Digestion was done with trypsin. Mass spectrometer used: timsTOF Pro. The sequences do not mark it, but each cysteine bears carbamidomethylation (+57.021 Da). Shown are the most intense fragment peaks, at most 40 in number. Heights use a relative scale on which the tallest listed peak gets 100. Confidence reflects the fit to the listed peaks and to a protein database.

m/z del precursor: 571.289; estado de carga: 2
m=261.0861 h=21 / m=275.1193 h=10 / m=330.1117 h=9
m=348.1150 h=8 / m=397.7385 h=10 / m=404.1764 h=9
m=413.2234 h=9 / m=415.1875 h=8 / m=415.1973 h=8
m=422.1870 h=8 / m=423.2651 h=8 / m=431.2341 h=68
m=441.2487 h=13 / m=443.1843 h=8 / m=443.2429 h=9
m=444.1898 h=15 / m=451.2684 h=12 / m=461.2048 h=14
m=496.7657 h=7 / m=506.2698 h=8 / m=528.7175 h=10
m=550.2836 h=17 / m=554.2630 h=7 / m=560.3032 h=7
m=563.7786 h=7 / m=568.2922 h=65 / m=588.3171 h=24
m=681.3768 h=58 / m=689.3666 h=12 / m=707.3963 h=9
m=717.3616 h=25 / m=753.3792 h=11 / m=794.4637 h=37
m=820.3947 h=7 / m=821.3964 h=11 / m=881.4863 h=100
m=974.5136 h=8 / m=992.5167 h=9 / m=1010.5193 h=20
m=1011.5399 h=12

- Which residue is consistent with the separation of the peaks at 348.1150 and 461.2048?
  Gap of 113.0898 observed, consistent with residue mass 113.0841 for leucine or isoleucine (L/I).

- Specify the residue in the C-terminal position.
  Lysine (K).

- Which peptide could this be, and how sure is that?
  MESLIHHFK
Confidence: very high, 99%

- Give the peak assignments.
  261.0861 b2 | 330.1117 b3-H2O | 348.1150 b3 | 397.7385 y6(2+) | 413.2234 y3-H2O | 422.1870 int(HHF) | 431.2341 y3 | 441.2487 y7(2+) | 443.1843 b4-H2O | 443.2429 int(ESLI) | 461.2048 b4 | 496.7657 y8-H2O(2+) | 550.2836 y4-H2O | 568.2922 y4 | 681.3768 y5 | 794.4637 y6 | 881.4863 y7 | 992.5167 y8-H2O | 1010.5193 y8

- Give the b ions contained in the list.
  b2, b3 and b4.